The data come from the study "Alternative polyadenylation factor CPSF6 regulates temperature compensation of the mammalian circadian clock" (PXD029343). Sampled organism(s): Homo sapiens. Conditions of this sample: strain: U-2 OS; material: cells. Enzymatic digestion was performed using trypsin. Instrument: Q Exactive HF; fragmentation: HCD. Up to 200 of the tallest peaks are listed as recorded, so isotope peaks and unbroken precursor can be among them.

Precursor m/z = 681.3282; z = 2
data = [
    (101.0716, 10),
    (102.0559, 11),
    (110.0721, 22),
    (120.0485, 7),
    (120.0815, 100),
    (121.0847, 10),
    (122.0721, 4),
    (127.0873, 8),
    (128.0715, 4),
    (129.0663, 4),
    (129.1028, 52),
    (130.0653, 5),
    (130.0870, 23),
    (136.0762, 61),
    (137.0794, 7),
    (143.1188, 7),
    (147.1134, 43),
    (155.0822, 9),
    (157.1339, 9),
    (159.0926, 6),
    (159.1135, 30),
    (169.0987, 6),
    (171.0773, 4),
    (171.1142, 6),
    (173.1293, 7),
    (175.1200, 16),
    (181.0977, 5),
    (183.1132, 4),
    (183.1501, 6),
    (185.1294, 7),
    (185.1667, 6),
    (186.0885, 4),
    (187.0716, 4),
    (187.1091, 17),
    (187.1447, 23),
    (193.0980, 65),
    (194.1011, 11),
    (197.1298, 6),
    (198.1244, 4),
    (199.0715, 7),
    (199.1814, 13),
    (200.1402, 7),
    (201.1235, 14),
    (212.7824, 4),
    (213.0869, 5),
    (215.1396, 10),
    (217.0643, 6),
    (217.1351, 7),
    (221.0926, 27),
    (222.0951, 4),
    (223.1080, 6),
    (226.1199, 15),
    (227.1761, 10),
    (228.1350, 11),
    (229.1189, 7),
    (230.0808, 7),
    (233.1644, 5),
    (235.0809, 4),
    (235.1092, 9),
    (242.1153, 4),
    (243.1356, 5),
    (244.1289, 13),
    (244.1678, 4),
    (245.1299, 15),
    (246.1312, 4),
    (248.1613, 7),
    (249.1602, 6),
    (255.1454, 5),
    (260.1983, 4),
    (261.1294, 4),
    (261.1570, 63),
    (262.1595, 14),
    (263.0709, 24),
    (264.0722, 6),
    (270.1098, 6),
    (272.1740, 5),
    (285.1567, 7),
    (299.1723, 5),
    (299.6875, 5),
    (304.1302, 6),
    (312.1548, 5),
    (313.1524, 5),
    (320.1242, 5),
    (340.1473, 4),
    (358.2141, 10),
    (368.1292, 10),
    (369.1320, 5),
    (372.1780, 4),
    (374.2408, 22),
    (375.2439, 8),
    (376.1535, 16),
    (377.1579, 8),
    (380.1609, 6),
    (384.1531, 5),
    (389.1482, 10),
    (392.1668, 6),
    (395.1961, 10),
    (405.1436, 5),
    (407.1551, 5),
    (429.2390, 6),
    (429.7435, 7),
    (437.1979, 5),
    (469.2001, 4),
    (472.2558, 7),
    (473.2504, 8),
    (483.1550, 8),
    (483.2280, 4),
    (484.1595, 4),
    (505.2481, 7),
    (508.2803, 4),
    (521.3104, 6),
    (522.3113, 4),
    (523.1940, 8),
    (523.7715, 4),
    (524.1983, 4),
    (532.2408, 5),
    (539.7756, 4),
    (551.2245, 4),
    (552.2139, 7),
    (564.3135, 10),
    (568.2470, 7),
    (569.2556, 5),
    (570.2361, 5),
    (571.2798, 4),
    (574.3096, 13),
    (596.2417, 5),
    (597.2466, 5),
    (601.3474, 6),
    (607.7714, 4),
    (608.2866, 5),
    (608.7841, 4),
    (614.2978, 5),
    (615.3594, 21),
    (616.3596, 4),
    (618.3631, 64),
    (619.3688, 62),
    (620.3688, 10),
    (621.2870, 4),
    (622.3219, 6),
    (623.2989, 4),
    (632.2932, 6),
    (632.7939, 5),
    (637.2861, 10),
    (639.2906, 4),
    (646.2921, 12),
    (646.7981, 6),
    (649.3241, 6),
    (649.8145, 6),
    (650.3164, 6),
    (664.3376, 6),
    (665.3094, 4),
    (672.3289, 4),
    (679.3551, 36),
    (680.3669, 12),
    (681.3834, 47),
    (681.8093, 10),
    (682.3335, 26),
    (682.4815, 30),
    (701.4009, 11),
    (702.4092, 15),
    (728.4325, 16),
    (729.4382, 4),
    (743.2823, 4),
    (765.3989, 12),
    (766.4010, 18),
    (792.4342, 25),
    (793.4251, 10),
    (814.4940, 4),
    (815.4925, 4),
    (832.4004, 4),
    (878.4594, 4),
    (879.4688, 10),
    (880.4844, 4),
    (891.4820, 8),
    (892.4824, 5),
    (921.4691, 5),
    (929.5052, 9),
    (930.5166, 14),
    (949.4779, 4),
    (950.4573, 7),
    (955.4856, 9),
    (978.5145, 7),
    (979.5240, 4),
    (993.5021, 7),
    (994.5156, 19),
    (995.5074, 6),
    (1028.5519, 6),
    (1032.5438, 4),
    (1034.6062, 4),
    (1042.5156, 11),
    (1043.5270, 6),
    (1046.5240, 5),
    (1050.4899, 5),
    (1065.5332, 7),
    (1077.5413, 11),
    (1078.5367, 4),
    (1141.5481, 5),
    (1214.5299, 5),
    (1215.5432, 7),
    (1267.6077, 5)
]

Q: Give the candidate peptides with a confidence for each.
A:
1) GDFSYIGNLM(ox)TK - 99%

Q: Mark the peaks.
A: 120.0815 -> imm. F | 121.0847 -> imm. F 13C | 129.1028 -> y1-H2O | 130.0870 -> y1-NH3 | 136.0762 -> imm. Y | 137.0794 -> imm. Y 13C | 147.1134 -> y1 | 248.1613 -> y2 | 285.1567 -> internal IGN | 320.1242 -> b3 | 389.1482 -> b4-H2O | 395.1961 -> y3 | 407.1551 -> b4 | 508.2803 -> y4 | 552.2139 -> b5-H2O | 622.3219 -> y5 | 649.3241 -> precursor-CH4SO++ | 672.3289 -> precursor-H2O++ | 679.3551 -> y6 | 728.4325 -> y7-CH4SO | 729.4382 -> y7-CH4SO 13C | 792.4342 -> y7 | 955.4856 -> y8 | 1042.5156 -> y9 | 1043.5270 -> y9 13C | 1050.4899 -> b10-CH4SO | 1215.5432 -> b11
Apparently also in the isolation window: GYM(ox)DLM(ox)PFINK (2+, m/z 680.82): 221.0926 -> b2 | 261.1570 -> y2 | 368.1292 -> b3 | 374.2408 -> y3 | 483.1550 -> b4 | 521.3104 -> y4 | 596.2417 -> b5 | 618.3631 -> y5 | 765.3989 -> y6 | 1214.5299 -> b10